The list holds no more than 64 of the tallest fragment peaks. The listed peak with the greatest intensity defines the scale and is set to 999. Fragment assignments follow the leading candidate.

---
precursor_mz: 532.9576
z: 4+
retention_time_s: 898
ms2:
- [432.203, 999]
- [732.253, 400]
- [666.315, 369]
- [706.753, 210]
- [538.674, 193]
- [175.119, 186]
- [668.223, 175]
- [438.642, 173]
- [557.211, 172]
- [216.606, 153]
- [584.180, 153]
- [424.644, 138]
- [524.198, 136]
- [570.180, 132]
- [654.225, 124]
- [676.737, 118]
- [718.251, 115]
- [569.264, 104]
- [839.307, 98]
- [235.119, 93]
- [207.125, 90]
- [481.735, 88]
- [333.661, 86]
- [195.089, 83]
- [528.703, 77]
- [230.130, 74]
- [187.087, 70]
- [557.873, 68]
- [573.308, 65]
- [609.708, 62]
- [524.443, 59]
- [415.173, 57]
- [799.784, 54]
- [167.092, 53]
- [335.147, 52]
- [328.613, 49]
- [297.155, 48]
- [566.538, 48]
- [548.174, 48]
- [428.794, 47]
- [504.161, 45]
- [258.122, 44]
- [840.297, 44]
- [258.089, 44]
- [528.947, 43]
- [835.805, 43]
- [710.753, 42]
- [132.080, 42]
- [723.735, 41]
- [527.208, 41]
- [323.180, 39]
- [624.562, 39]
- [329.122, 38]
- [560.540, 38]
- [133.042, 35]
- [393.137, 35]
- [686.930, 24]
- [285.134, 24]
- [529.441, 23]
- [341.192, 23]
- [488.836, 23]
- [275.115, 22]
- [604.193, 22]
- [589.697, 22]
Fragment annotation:
ion	m/z
y1	175.119
y2	335.147
y3	432.203
y3++	216.606
y4	569.264
y4++	285.134
y5	666.315
y5++	333.661
y8++	481.735
y11++	710.753
y13++	839.307
y15+++	624.562
b2	258.122
b7++	438.642
b8++	504.161
b9++	584.180
b11++	668.223
b12++	732.253
b14+++	566.538
y3-NH3	415.173
b12-NH3++	723.735
b14-H2O++	840.297
a2	230.130
parent-NH3++++	528.703
int. GH-CO	167.092
int. GH	195.089
int. HP-CO	207.125
int. HP	235.119
int. PC(cam)	258.089
int. PAQ	297.155
immonium C(cam)	133.042
First choice: AWGHPC(cam)EMC(cam)PAQPHPC(cam)R with a calcium ion in place of two protons (+37.947 Da); the site is not settled
Probability: 0.90
Protein: Fibrillin-1 (FBN1, P35555)
Species: Homo sapiens
Neutral mass: 2127.801 Da

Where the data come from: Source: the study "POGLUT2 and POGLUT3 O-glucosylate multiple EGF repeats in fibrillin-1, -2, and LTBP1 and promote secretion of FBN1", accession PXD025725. In terms of species, the sample is from Homo sapiens. Sample details: strain: HEK293T; material: recombinant protein purified from conditioned medium; genotype: wild type; protein: FBN1 N-terminal fragment. Proteolytic enzyme: trypsin. Measured on Q Exactive (HCD).